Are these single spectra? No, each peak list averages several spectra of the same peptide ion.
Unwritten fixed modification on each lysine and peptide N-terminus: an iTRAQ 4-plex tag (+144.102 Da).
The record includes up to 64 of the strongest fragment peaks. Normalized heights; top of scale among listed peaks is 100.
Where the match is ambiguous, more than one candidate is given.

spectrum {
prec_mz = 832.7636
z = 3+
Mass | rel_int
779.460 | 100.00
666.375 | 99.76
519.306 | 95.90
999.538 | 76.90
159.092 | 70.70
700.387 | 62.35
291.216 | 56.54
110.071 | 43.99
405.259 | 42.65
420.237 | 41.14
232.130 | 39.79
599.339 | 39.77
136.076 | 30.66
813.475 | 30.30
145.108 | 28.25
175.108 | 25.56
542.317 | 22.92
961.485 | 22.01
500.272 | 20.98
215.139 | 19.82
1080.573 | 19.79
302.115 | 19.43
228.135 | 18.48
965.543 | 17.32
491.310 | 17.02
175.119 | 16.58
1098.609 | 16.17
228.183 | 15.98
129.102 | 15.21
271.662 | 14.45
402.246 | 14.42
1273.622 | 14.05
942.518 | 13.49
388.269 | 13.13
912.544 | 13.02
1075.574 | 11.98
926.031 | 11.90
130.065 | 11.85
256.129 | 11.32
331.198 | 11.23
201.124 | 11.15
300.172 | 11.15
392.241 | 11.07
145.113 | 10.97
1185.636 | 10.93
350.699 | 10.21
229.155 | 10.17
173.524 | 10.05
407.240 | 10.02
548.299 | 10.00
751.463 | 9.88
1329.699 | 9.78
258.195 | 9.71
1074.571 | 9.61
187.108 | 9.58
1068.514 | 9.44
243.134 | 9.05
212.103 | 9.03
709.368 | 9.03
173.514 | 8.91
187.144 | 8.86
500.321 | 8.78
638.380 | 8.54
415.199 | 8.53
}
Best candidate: FGAVFLWDSGSSVGEITGHNK
Certainty: almost certain, 99%
Formula: C108[13C]6H170N28[15N]2O33; Share of listed intensity explained: 74%; Bonds covered: 17 of 20; Stretches of unproven order: F1-A3, G10-S11
Fragment assignments: [(110.07, "imm(H)"), (145.11, "tag ion"), (159.09, "imm(W)"), (187.11, "internal SV"), (187.14, "internal IT-CO"), (215.14, "internal IT"), (228.14, "internal GAV"), (243.13, "internal EI"), (271.66, "y(3)++"), (291.22, "y(1)+"), (300.17, "y(4)++"), (302.12, "internal WD"), (350.70, "y(5)++"), (392.24, "a(3)+"), (405.26, "y(2)+"), (407.24, "y(6)++"), (415.20, "internal LWD"), (420.24, "b(3)+"), (491.31, "a(4)+"), (500.27, "y(8)++"), (519.31, "b(4)+"), (542.32, "y(3)+"), (599.34, "y(4)+"), (638.38, "a(5)+"), (666.38, "b(5)+"), (700.39, "y(5)+"), (751.46, "a(6)+"), (779.46, "b(6)+"), (813.48, "y(6)+"), (942.52, "y(7)+"), (965.54, "b(7)+"), (999.54, "y(8)+"), (1080.57, "b(8)+"), (1098.61, "y(9)+"), (1185.64, "y(10)+"), (1329.70, "y(12)+")]

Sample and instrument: Sample source (organism): Plasmodium falciparum. Spectra were acquired by HCD fragmentation.